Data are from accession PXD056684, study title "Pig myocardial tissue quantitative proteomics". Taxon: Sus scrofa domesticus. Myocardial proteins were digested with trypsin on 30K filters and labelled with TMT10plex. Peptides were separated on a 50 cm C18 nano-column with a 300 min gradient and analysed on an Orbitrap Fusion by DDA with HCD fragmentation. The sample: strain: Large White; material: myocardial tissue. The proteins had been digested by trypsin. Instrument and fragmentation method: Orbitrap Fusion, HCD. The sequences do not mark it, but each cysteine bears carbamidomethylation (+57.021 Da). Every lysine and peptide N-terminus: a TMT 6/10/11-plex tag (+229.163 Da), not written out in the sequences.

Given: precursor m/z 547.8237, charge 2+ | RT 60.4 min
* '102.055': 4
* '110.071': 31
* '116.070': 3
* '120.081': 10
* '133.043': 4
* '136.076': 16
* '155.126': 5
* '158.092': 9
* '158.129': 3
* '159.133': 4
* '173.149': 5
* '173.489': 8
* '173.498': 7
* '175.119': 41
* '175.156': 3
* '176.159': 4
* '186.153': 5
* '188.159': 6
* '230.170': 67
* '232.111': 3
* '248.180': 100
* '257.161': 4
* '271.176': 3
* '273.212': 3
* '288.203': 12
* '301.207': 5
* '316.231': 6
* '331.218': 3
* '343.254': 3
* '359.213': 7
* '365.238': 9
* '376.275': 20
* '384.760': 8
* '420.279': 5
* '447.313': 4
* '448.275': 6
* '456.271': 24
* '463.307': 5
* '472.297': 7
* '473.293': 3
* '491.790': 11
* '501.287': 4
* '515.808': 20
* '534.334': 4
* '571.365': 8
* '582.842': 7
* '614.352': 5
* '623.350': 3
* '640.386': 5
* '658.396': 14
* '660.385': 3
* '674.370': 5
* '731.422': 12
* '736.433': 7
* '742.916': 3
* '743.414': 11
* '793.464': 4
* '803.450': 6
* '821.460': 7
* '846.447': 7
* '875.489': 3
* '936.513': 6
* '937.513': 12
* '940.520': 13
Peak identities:
  102.055 immonium E
  136.076 immonium Y
  158.092 y1-NH3
  175.119 y1
  230.170 cleaved tag
  257.161 y2-NH3
  331.218 a1
  359.213 b1
  472.297 b2
  571.365 b3
  623.350 y5
  640.386 b4-H2O
  658.396 b4
  736.433 y6
  793.464 a5
  803.450 b5-H2O
  821.460 b5
Suggested sequence: EIVSYVR
Match probability: 0.98
Elemental formula: C47[13C]4H84N11[15N]O14
Theoretical neutral mass: 1093.6334 Da
Precursor mass error: -0.5 ppm
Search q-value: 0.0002
Measured neutral mass: 1093.633 Da